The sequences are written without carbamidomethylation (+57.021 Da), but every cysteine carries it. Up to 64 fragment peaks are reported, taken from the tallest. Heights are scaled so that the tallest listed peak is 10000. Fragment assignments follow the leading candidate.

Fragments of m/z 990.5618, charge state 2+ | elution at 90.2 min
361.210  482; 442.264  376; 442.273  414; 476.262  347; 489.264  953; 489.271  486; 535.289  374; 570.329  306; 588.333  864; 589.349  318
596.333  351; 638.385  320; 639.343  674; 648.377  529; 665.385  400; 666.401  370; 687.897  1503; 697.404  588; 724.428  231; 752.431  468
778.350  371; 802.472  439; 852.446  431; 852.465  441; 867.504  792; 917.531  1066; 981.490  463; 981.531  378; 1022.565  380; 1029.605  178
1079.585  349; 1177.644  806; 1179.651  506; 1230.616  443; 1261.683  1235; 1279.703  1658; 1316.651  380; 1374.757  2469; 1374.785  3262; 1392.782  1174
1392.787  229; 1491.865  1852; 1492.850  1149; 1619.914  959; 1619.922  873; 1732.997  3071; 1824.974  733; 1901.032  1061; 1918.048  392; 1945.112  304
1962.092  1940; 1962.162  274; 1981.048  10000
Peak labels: 361.210 [y3], 489.264 [y4], 588.333 [y5], 802.472 [y7], 1029.605 [y10], 852.465 [b9], 1022.565 [b11], 1079.585 [b12], 1279.703 [b14], 1392.782 [b15], 1491.865 [b16], 1619.914 [b17], 1732.997 [b18], 570.329 [y5-H2O], 1261.683 [b14-H2O], 1374.785 [b15-H2O], 442.264 [internal TIVQ]
Likeliest peptide: LPAQSAGNLVAGVTIVQLTQ 99%
Elemental formula: C87H150N24O28 | Monoisotopic mass: 1979.1051 Da | Error: +2.0 ppm | Bonds covered: 10 of 19 | Source protein: Virion protein (A0A6M4B7P5)

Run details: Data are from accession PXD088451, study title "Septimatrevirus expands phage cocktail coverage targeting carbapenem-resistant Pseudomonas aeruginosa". Proteins extracted in SDT buffer at 95°C, FASP digestion with trypsin, peptides extracted with formic acid/acetonitrile into PEG-preloaded vials; nanoLC (RSLC, 2-column, 108 min) DDA on timsTOF HT. Protein digestion was performed with trypsin. The data come from timsTOF HT.